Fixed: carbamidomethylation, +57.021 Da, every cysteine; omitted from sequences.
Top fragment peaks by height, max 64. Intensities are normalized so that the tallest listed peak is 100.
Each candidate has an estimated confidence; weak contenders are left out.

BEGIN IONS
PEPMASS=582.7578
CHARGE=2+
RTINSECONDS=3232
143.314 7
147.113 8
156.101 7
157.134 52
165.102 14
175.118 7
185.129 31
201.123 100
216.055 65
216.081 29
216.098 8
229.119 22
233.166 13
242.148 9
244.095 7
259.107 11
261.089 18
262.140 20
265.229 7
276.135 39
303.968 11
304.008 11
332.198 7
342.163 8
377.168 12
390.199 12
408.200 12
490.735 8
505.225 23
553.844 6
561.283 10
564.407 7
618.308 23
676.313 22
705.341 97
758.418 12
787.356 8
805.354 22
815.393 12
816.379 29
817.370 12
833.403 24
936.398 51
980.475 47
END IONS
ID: DIMEDAIDDK
Match probability: 0.99
Calculated mass: 1163.5016 Da
Mass error: -0.5 ppm
Explained intensity: 29%
Bond coverage: 7 of 9
Protein: Syntaxin-binding protein 1 (stxbp1a, A0A0R4IQM9)
Organism: Danio rerio
Neutral mass: 1163.501 Da
Order taken from the database: D1-I2, A6-I7
Assignments: 201.123 is a2, 936.398 is y8, 229.119 is b2, 805.354 is y7, 676.313 is y6, 262.140 is y2, 377.168 is y3, 561.283 is y5, 147.113 is y1, 787.356 is y7-H2O

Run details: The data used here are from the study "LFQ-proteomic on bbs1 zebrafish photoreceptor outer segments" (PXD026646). The analysed material came from Danio rerio. The sample: material: photoreceptor outer segments (retina); genotype: bbs1 knockout; time: adult, 5 months; extract: sucrose gradient enriched outer segments. Protease for the digest: trypsin. Spectra from Q Exactive HF, fragmentation method HCD.